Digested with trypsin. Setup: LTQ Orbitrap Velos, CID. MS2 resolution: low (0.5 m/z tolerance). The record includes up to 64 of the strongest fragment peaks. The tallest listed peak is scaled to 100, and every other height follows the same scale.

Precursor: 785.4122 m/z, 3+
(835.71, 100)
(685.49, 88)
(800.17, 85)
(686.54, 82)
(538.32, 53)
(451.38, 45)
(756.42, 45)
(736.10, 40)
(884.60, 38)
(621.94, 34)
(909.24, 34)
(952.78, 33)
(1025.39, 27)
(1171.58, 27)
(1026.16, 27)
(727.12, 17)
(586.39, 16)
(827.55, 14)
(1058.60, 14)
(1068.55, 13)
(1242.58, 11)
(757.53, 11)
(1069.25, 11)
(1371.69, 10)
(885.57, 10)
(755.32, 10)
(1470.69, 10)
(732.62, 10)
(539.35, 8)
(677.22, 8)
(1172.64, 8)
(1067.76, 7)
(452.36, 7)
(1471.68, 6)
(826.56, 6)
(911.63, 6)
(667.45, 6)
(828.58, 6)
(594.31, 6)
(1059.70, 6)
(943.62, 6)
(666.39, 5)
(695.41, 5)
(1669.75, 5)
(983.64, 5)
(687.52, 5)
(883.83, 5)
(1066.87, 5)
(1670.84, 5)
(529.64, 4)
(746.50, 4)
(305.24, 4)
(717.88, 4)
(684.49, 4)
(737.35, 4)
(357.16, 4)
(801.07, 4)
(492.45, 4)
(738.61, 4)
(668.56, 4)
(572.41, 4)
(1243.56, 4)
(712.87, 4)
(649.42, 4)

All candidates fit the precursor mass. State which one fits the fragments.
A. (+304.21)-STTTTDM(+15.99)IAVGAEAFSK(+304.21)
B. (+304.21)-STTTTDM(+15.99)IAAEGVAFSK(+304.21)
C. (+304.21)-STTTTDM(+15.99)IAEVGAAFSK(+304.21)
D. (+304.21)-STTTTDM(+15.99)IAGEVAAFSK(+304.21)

The answer is C. Matches (b and y ions) = 12 for A, 11 for B, 17 for C and 12 for D.

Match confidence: 99%
Interpreted peaks:
451.38	y1
452.36	y1 M+1
492.45	y7++
538.32	y2
539.35	y2 M+1
586.39	b8++
594.31	b3
621.94	b9++
685.49	y3
695.41	b4
727.12	b11-H2O++
736.10	b11++
755.32	b12-H2O++
756.42	y4
757.53	y4 M+1
800.17	b13++
826.56	b14-H2O++
827.55	y5
828.58	y5 M+1
835.71	b14++
884.60	y6
885.57	y6 M+1
909.24	b15++
911.63	b6
943.62	b16-H2O++
952.78	b16++
983.64	y7
1058.60	b7
1059.70	b7 M+1
1171.58	b8
1172.64	b8 M+1
1242.58	b9
1243.56	b9 M+1
1371.69	b10
1470.69	b11
1471.68	b11 M+1
1669.75	b14
1670.84	b14 M+1